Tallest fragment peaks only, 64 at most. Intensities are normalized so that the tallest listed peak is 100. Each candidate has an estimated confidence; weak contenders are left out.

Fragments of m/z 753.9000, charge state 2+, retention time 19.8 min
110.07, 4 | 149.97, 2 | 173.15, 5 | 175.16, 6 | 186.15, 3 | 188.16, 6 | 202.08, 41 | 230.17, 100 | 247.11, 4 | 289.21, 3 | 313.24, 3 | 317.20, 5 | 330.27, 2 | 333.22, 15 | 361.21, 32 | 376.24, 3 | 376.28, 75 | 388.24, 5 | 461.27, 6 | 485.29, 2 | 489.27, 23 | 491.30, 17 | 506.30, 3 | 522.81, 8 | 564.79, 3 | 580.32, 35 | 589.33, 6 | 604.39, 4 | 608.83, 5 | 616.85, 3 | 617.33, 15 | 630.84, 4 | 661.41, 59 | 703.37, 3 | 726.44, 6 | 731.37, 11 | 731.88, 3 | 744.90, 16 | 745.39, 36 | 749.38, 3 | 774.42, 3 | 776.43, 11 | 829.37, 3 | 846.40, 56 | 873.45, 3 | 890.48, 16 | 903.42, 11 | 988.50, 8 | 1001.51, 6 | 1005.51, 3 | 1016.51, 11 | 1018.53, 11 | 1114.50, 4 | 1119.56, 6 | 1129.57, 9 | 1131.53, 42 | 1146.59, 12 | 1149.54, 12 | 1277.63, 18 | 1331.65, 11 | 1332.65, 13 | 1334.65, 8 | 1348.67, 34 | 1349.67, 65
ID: [+229.1629]-MQQNN[+0.9840]GIDK[+229.1629]
Confidence in the match: moderate, 65%
Next best: [+229.1629]-MQQNN[+0.9840]GLDK[+229.1629], very weak, 35%
Mass alone cannot separate the I and L versions.
Interpreted peaks (first sequence):
- 230.17: intact tag
- 376.28: y1
- 661.41: y4
- 846.40: b5
- 1131.53: b8
- 745.39: precursor-NH3^2
- 361.21: b1
- 489.27: b2
- 491.30: y2
- 744.90: precursor-H2O^2
- 890.48: y6
- 617.33: b3
- 333.22: a1
- 1146.59: y8
- 776.43: y5
- 731.37: b4
- 903.42: b6
- 1018.53: y7
- 1016.51: b7
- 1129.57: y8-NH3
- 988.50: a7
- 461.27: a2
- 589.33: a3
- 1001.51: y7-NH3
- 604.39: y3
- 1114.50: b8-NH3
- 829.37: b5-NH3
- 703.37: a4
- 873.45: y6-NH3
- 564.79: y8-H2O^2

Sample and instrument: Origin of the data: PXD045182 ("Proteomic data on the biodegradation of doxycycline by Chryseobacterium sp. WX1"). The sample derives from Chryseobacterium sp. P567. Recorded for this sample: strain: WX1; material: cells; time: 24 h; medium: doxycycline degradation medium. The proteins had been digested by trypsin. Spectra were acquired by HCD fragmentation; the instrument was Orbitrap Exploris 480.